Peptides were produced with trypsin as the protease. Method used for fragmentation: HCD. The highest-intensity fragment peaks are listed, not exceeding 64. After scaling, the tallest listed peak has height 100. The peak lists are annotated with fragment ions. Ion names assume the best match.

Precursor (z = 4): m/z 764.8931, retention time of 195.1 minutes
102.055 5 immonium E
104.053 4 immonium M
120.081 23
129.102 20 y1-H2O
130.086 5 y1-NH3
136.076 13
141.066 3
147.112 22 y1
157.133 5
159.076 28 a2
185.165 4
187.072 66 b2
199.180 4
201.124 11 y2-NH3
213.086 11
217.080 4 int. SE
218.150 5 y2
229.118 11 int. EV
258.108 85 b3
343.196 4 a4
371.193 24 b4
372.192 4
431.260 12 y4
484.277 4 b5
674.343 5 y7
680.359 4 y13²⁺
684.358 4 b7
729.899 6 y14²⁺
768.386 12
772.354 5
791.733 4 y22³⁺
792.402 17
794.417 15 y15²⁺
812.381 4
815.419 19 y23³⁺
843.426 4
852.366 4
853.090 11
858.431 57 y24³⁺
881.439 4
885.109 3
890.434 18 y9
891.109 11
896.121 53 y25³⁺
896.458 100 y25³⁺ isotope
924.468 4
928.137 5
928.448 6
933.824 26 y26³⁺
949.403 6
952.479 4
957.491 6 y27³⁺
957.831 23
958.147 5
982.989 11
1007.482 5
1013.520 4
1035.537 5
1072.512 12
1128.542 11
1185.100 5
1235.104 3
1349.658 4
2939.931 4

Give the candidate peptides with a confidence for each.
DAALLEAARANNMQEVSRLLSEGADVNAK
Probability correct: 99%

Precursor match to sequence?
The m/z calculates to 764.8912, so the error is +2.5 ppm.

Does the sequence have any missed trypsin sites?
The missed-cleavage count is 2, with no cut after R9 and R18.

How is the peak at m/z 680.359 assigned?
Assignment for m/z 680.359: y13²⁺, i.e. the last 13 residues (SRLLSEGADVNAK), charge 2+.